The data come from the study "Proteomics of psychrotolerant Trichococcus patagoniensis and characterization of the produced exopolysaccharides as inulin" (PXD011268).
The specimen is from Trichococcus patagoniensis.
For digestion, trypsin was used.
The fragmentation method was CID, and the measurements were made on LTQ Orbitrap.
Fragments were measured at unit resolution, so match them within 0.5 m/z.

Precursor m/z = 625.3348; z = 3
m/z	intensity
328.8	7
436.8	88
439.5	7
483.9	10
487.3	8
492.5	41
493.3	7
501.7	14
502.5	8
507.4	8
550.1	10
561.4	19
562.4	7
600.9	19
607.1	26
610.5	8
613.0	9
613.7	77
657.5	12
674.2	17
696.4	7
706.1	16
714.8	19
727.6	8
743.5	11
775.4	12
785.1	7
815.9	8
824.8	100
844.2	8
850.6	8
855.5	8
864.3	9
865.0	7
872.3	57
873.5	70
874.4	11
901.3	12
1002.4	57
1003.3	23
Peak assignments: [(436.8, "y8(2+)"), (487.3, "y9(2+) or b4"), (492.5, "b9-H2O(2+)"), (501.7, "b9(2+)"), (550.1, "b10(2+)"), (561.4, "y5 or b16-H2O(3+)"), (600.9, "b11(2+)"), (657.5, "b12(2+)"), (674.2, "y6"), (714.8, "b13(2+)"), (775.4, "y7"), (844.2, "b7"), (850.6, "b16(2+)"), (864.3, "y16-H2O(2+)"), (872.3, "y8"), (873.5, "y16(2+)"), (901.3, "b8"), (1002.4, "b9"), (1003.3, "b9 13C")]
Best hit: KTEKVEEGTPTLDSLAR (prob. 99%)
PTMs: none
Monoisotopic mass: 1872.9793 Da
Precursor error: +1.8 ppm
Share of listed intensity explained: 58%
Measured neutral mass: 1872.983 Da
Order taken from the database: T2-E7, S14-A16